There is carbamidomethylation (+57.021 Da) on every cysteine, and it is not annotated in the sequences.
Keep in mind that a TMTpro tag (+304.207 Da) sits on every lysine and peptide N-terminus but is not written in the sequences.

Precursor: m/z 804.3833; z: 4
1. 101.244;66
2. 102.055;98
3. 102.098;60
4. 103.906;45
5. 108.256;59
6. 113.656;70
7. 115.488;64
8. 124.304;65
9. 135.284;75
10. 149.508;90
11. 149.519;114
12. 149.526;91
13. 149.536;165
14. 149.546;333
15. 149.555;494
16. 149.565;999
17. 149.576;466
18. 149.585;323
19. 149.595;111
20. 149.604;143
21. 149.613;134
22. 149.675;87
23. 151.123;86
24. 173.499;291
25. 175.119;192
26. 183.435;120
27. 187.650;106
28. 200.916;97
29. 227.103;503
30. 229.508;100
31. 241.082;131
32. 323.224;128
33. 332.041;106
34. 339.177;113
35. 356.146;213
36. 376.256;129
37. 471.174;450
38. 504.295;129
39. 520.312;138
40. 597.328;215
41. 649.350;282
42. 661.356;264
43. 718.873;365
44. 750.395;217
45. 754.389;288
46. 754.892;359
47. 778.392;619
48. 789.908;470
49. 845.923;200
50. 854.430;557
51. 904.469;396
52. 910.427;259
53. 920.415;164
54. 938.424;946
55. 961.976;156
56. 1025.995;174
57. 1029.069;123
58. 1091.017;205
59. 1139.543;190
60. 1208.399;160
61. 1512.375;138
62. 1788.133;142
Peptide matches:
1. AGSEECPEEDVEAADQGEEGDVKR	confident
Calculated mass: 3213.4865 Da
Share of listed intensity explained: 48%
Bonds covered: 14 of 23
From protein: Lysine-specific demethylase 4A (Kdm4a, Q8BW72)
Organism: Mus musculus
Precursor neutral mass: 3213.504 Da
Order not fixed by the main ion series: G2-S3, P7-E8, E9-V11, G17-E18, E19-K23
Interpreted peaks: 102.055 (imm. E), 175.119 (y1), 356.146 (int. PEE), 376.256 (b1), 471.174 (int. PEED), 504.295 (y6²⁺), 520.312 (b3), 597.328 (y8²⁺), 649.350 (b4), 661.356 (y9²⁺), 718.873 (y10²⁺), 750.395 (a5), 754.389 (y11²⁺), 754.892 (y11²⁺ M+1), 778.392 (b5), 789.908 (y12²⁺), 845.923 (y13-NH3²⁺), 854.430 (y13²⁺), 910.427 (a6), 920.415 (b6-H2O), 938.424 (b6), 1025.995 (y16²⁺)

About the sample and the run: Source organism: Mus musculus. Peptides were generated by digestion with trypsin. MS instrument: Orbitrap Fusion | fragmentation: HCD.